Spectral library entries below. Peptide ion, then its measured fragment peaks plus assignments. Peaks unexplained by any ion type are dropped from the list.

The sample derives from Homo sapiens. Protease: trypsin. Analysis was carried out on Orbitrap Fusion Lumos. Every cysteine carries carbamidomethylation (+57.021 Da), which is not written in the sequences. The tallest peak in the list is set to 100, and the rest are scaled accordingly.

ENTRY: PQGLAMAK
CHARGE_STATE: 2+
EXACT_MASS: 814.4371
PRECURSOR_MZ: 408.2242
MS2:
{104.053, 28.6%} imm(M)
{129.102, 99.6%} y1-H2O
{130.086, 68.5%} y1-NH3
{147.113, 100.0%} y1
{198.124, 42.1%} a2
{200.139, 33.1%} y2-H2O
{218.150, 83.1%} y2
{226.118, 73.9%} b2
{242.150, 70.4%} int GLA
{283.141, 40.2%} b3
{299.171, 24.8%} int QGL
{349.191, 55.1%} y3
{368.229, 27.7%} a4
{396.225, 23.1%} b4
{420.228, 35.4%} y4
{450.238, 23.6%} b5-NH3
{467.260, 44.7%} b5
{590.331, 94.8%} y6
{701.365, 70.2%} y7-NH3
{718.392, 47.9%} y7
ID confidence: 0.99